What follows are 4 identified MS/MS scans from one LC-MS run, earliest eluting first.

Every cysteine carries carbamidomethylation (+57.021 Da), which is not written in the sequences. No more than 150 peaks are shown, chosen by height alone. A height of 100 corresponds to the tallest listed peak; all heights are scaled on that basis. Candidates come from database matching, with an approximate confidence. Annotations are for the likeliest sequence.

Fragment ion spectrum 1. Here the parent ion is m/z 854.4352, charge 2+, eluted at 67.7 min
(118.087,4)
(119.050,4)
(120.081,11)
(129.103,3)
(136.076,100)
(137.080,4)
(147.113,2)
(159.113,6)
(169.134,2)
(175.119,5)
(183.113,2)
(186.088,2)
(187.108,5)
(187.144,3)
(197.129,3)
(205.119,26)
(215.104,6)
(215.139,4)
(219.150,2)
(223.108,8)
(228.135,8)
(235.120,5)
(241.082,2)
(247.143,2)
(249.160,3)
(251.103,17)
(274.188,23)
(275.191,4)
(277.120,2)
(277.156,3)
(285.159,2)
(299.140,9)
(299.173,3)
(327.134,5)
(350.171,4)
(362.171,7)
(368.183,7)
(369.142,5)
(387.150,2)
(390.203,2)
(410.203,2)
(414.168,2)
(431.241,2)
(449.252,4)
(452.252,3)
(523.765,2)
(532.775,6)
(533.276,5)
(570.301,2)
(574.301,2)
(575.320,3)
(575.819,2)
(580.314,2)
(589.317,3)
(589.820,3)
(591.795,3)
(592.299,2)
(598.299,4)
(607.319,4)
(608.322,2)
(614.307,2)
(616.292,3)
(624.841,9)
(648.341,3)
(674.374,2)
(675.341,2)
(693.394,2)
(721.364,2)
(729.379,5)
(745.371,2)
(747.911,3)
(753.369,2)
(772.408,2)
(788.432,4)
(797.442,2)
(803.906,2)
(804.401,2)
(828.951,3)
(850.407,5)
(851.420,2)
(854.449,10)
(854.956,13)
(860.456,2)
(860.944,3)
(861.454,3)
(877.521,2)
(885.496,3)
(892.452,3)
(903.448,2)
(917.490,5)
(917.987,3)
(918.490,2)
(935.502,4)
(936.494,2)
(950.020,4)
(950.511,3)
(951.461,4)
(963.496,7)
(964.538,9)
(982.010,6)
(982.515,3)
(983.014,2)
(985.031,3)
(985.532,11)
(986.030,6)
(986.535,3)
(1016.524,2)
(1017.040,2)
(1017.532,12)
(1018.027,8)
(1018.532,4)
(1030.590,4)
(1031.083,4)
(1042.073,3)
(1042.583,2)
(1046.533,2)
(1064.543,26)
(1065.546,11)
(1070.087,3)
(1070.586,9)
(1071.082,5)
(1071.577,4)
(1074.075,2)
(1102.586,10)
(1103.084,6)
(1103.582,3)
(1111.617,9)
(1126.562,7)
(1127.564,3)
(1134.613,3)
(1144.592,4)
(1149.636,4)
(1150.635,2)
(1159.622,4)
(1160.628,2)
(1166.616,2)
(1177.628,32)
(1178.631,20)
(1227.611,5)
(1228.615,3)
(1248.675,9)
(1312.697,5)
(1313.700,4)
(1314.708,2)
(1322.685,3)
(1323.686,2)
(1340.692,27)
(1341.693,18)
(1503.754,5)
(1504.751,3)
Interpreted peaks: 118.087 y1; 120.081 immonium F; 136.076 immonium Y; 137.080 immonium Y isotope; 187.108 y2-H2O; 187.144 a2; 197.129 b2-H2O; 205.119 y2; 215.139 b2; 223.108 YS-CO internal; 235.120 PH internal; 249.160 LY-CO internal; 251.103 YS internal; 277.120 EF internal; 277.156 LY internal; 299.140 YY-CO internal; 327.134 YY internal; 350.171 y3-H2O; 368.183 y3; 390.203 LEF internal; 414.168 YYS internal; 431.241 b4-H2O; 449.252 b4; 523.765 b9-H2O²⁺; 532.775 b9²⁺; 533.276 b9²⁺ isotope; 574.301 PHPLE internal; 580.314 b10-H2O²⁺; 589.317 b10²⁺; 589.820 b10²⁺ isotope; 616.292 PLEFE internal; 721.364 PHPLEF internal; 729.379 PLEFEL internal; 788.432 b7; 917.490 b8-H2O; 918.490 b8-H2O isotope; 935.502 b8; 936.494 b8 isotope; 1046.533 b9-H2O; 1064.543 b9; 1065.546 b9 isotope; 1149.636 a10; 1150.635 a10 isotope; 1159.622 b10-H2O; 1160.628 b10-H2O isotope; 1177.628 b10; 1178.631 b10 isotope; 1312.697 a11; 1313.700 a11 isotope; 1314.708 a11 2nd isotope; 1322.685 b11-H2O; 1323.686 b11-H2O isotope; 1340.692 b11; 1341.693 b11 isotope; 1503.754 b12; 1504.751 b12 isotope
Putative IDs:
  LTPHPLEFELYYSV	very strong

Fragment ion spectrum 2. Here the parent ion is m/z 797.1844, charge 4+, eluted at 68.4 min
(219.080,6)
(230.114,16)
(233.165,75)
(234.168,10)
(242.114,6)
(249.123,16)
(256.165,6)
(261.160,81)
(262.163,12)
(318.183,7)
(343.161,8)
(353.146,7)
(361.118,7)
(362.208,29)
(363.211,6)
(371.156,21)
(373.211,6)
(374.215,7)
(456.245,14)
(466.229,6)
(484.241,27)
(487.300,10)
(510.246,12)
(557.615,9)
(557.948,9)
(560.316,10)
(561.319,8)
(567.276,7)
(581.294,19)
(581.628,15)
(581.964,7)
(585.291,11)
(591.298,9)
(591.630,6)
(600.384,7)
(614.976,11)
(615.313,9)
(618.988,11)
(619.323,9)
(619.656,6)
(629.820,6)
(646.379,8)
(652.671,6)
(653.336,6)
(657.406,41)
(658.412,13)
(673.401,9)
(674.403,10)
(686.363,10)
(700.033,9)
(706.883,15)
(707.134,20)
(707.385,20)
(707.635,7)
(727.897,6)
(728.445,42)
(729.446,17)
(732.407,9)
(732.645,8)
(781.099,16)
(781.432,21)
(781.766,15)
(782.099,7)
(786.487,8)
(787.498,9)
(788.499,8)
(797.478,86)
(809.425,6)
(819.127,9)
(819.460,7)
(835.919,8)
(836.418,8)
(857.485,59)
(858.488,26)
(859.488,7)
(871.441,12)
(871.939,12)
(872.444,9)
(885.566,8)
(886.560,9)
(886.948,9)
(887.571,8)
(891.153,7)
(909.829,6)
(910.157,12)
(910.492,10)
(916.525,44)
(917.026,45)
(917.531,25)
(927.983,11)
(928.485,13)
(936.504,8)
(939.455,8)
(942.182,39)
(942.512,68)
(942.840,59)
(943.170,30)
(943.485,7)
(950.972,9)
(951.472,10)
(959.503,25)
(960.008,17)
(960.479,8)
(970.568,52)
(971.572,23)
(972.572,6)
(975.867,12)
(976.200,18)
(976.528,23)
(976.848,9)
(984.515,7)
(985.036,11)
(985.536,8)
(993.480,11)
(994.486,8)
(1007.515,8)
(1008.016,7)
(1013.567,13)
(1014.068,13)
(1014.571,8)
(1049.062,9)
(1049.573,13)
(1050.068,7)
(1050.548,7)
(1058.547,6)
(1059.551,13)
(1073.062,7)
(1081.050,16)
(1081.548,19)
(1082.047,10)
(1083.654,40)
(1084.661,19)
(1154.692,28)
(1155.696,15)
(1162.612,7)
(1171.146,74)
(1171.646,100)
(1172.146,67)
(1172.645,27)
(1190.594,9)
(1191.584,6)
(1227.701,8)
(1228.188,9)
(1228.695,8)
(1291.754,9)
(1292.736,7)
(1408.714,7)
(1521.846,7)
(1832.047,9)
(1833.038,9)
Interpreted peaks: 230.114 GTA internal; 233.165 a2; 234.168 a2 isotope; 242.114 PGS internal; 249.123 FT internal; 261.160 b2; 262.163 b2 isotope; 343.161 TPGS internal; 362.208 b3; 363.211 b3 isotope; 371.156 PGSE internal; 373.211 TIGT internal; 374.215 y3; 484.241 PGSEL internal; 487.300 y4; 510.246 PFAGH internal; 581.294 PGSELP internal; 600.384 y5; 646.379 y12²⁺; 657.406 y6; 658.412 y6 isotope; 706.883 y28⁴⁺; 707.134 y28⁴⁺ isotope; 707.385 y28⁴⁺ 2nd isotope; 707.635 y28⁴⁺ 3rd isotope; 728.445 y7; 729.446 y7 isotope; 781.099 y23³⁺; 781.432 y23³⁺ isotope; 781.766 y23³⁺ 2nd isotope; 782.099 y23³⁺ 3rd isotope; 857.485 y8; 858.488 y8 isotope; 859.488 y8 2nd isotope; 909.829 y27³⁺; 910.157 y27³⁺ isotope; 910.492 y27³⁺ 2nd isotope; 916.525 y18²⁺; 917.026 y18²⁺ isotope; 917.531 y18²⁺ 2nd isotope; 942.182 y28³⁺; 942.512 y28³⁺ isotope; 942.840 y28³⁺ 2nd isotope; 943.170 y28³⁺ 3rd isotope; 970.568 y9; 971.572 y9 isotope; 972.572 y9 2nd isotope; 975.867 y29³⁺; 976.200 y29³⁺ isotope; 976.528 y29³⁺ 2nd isotope; 976.848 y29³⁺ 3rd isotope; 1007.515 b20-H2O²⁺; 1008.016 b20-H2O²⁺ isotope; 1013.567 y20²⁺; 1014.068 y20²⁺ isotope; 1014.571 y20²⁺ 2nd isotope; 1083.654 y10; 1084.661 y10 isotope; 1154.692 y11; 1155.696 y11 isotope; 1171.146 y23²⁺; 1171.646 y23²⁺ isotope; 1172.146 y23²⁺ 2nd isotope; 1172.645 y23²⁺ 3rd isotope; 1291.754 y12; 1292.736 y12 isotope; 1832.047 y18; 1833.038 y18 isotope
Putative IDs:
  IFTPGSELPFAGHPTIGTAHALLEAGLIQAR	very strong
Probably mixed in: GFAGEDATPALEGANVVLISAGVAR/3 at m/z 795.75, with 560.316 y6; 673.401 y7; 786.487 y8; 885.566 y9

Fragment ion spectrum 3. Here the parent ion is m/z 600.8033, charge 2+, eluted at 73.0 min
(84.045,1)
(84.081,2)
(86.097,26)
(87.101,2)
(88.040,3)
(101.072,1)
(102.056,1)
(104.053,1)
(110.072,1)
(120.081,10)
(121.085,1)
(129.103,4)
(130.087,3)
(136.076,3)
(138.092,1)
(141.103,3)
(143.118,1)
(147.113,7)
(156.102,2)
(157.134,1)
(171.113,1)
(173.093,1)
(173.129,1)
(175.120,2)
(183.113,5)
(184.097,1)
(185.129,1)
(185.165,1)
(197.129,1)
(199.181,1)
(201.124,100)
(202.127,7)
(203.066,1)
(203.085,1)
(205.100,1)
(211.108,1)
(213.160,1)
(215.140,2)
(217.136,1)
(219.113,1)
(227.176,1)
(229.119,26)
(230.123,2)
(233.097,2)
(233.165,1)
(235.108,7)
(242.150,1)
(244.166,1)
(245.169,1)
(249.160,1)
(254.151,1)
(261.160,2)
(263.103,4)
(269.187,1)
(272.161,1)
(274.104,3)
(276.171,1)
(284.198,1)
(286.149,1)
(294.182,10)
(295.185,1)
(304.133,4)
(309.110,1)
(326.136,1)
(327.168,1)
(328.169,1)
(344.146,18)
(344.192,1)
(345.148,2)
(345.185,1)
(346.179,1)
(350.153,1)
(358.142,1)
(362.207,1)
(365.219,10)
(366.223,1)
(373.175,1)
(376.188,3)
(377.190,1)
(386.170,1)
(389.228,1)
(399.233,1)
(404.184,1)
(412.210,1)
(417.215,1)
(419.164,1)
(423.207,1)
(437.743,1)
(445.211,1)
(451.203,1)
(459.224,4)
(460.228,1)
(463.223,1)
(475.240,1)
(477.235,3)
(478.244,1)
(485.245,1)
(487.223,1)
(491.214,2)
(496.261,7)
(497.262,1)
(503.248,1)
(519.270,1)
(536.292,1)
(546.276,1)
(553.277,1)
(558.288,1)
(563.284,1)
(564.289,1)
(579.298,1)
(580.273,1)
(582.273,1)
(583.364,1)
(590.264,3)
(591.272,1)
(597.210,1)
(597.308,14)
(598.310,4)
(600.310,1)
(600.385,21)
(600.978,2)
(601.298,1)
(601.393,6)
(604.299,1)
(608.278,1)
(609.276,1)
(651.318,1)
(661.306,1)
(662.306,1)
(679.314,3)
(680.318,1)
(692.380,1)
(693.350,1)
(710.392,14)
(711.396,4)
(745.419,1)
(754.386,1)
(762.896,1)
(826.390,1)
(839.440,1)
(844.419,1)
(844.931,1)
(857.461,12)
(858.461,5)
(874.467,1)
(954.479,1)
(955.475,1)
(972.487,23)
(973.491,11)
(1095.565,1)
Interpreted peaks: 84.081 immonium K-NH3; 86.097 immonium L/I; 87.101 immonium L/I isotope; 88.040 a1; 104.053 immonium M; 120.081 immonium F; 121.085 immonium F isotope; 129.103 y1-H2O; 130.087 y1-NH3; 147.113 y1; 197.129 LT-H2O internal; 201.124 a2; 202.127 a2 isotope; 203.085 MA internal; 205.100 TM-CO internal; 211.108 b2-H2O; 215.140 LT internal; 219.113 AF internal; 229.119 b2; 230.123 b2 isotope; 233.097 TM internal; 233.165 FL-CO internal; 235.108 DF-CO internal; 261.160 FL internal; 263.103 DF internal; 276.171 y2-H2O; 294.182 y2; 295.185 y2 isotope; 304.133 TMA internal; 326.136 b3-H2O; 328.169 LTM-H2O internal; 344.146 b3; 344.192 FLT-H2O internal; 345.148 b3 isotope; 346.179 LTM internal; 350.153 MAF internal; 362.207 FLT internal; 365.219 y3; 366.223 y3 isotope; 376.188 LDF internal; 377.190 LDF internal isotope; 417.215 LTMA internal; 451.203 TMAF internal; 463.223 a4; 477.235 DFLT internal; 478.244 y4-H2O; 491.214 b4; 496.261 y4; 497.262 y4 isotope; 579.298 y5-H2O; 597.308 y5; 598.310 y5 isotope; 604.299 b5; 692.380 y6-H2O; 710.392 y6; 711.396 y6 isotope; 857.461 y7; 858.461 y7 isotope; 954.479 y8-H2O; 955.475 y8-H2O isotope; 972.487 y8; 973.491 y8 isotope
Putative IDs:
  DLDFLTMAFK	very strong

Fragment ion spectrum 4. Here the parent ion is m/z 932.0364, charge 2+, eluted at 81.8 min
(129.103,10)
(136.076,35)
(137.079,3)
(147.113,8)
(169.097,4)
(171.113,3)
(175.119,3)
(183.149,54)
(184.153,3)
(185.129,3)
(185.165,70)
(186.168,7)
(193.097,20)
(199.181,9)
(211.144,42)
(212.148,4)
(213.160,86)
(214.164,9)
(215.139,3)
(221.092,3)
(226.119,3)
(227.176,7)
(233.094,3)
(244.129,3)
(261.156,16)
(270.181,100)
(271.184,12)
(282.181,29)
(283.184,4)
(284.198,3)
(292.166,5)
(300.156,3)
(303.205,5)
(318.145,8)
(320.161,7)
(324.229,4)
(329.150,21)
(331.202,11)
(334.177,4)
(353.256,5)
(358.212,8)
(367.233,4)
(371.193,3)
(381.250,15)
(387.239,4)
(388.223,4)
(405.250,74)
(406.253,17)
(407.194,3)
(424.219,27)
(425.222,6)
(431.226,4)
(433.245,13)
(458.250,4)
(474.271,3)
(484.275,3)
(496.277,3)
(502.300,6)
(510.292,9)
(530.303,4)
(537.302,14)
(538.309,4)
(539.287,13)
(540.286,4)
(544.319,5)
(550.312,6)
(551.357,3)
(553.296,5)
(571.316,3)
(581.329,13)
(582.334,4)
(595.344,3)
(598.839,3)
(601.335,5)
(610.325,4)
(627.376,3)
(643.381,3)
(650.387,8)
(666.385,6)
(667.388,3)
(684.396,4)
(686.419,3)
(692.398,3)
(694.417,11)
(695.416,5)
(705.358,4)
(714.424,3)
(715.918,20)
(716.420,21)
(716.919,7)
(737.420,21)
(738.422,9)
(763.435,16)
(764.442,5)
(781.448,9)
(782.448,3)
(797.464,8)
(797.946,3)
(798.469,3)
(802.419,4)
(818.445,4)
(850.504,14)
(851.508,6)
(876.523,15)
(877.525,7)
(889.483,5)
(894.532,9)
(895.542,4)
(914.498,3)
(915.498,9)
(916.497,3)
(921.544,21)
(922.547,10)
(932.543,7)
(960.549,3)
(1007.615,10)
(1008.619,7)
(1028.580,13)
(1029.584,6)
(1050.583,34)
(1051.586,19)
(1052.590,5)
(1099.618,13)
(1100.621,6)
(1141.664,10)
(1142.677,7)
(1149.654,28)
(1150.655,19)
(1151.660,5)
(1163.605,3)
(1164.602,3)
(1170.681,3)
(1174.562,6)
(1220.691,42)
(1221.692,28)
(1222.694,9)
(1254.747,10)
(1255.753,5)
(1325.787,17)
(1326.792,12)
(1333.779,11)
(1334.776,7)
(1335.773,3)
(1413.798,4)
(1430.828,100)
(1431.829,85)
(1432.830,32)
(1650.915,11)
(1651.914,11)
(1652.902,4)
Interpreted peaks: 129.103 y1-H2O; 136.076 immonium Y; 137.079 immonium Y isotope; 147.113 y1; 171.113 AV internal; 183.149 PI-CO internal; 184.153 PI-CO internal isotope; 185.129 IA internal; 185.165 a2; 186.168 a2 isotope; 193.097 GY-CO internal; 199.181 LI-CO internal; 211.144 PI internal; 212.148 PI internal isotope; 213.160 b2; 214.164 b2 isotope; 221.092 GY internal; 227.176 LI internal; 244.129 y2-NH3; 261.156 y2; 270.181 b3; 271.184 b3 isotope; 282.181 PIA internal; 283.184 PIA internal isotope; 284.198 IAV internal; 300.156 AVE internal; 318.145 GYP internal; 320.161 VGY internal; 371.193 AVEA internal; 381.250 PIAV internal; 405.250 a4; 406.253 a4 isotope; 407.194 y3-NH3; 424.219 y3; 425.222 y3 isotope; 431.226 GYPI internal; 433.245 b4; 502.300 a5; 510.292 PIAVE internal; 530.303 b5; 537.302 y4; 538.309 y4 isotope; 581.329 PIAVEA internal; 582.334 PIAVEA internal isotope; 643.381 b6; 650.387 y5; 686.419 a7; 714.424 b7; 715.918 y13²⁺; 716.420 y13²⁺ isotope; 716.919 y13²⁺ 2nd isotope; 737.420 y6; 738.422 y6 isotope; 850.504 y7; 851.508 y7 isotope; 921.544 y8; 922.547 y8 isotope; 1050.583 y9; 1051.586 y9 isotope; 1052.590 y9 2nd isotope; 1149.654 y10; 1150.655 y10 isotope; 1151.660 y10 2nd isotope; 1220.691 y11; 1221.692 y11 isotope; 1222.694 y11 2nd isotope; 1333.779 y12; 1334.776 y12 isotope; 1335.773 y12 2nd isotope; 1413.798 y13-NH3; 1430.828 y13; 1431.829 y13 isotope; 1432.830 y13 2nd isotope; 1650.915 y15; 1651.914 y15 isotope; 1652.902 y15 2nd isotope
Putative IDs:
  LVGYPIAVEALSLIYNK	very strong

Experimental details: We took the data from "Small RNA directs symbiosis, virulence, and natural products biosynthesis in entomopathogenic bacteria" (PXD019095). Origin (species): Photorhabdus laumondii. The study examines how the Hfq-dependent small RNA ArcZ controls specialized metabolite production in entomopathogenic bacteria by base-pairing with the mRNA of the repressor HexA. Label-free proteomics of bacterial cell pellets was used alongside transcriptomics to describe the regulon. Proteolysis: trypsin. The spectra were recorded on Q Exactive.